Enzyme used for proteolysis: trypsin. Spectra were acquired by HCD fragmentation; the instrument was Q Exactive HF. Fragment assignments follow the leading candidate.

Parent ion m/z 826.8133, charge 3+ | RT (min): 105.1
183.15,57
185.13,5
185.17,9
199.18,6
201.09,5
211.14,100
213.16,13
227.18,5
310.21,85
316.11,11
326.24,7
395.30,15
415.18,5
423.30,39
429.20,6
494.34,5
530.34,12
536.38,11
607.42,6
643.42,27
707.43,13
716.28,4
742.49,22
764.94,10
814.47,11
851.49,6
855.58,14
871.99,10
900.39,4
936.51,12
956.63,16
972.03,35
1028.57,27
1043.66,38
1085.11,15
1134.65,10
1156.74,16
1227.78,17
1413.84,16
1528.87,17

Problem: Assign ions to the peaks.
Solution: a2 183.15; int. IA 185.13; int. LV-CO 185.17; int. II-CO 199.18; int. AE 201.09; b2 211.14; int. LV 213.16; int. II 227.18; b3 310.21; int. AED 316.11; int. LVI 326.24; a4 395.30; int. AEDV 415.18; b4 423.30; int. IAED 429.20; y4 530.34; b5 536.38; b6 607.42; y5 643.42; y13 2+ 707.43; y6 742.49; y14 2+ 764.94; y15 2+ 814.47; b8 851.49; y7 855.58; y16 2+ 871.99; y17 2+ 936.51; y8 956.63; y18 2+ 972.03; y19 2+ 1028.57; y9 1043.66; y20 2+ 1085.11; y21 2+ 1134.65; y10 1156.74; y11 1227.78; y13 1413.84; y14 1528.87

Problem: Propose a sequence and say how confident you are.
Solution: {"PLVIIAEDVDGEALSTLVLNRLK": "very high, 99%"}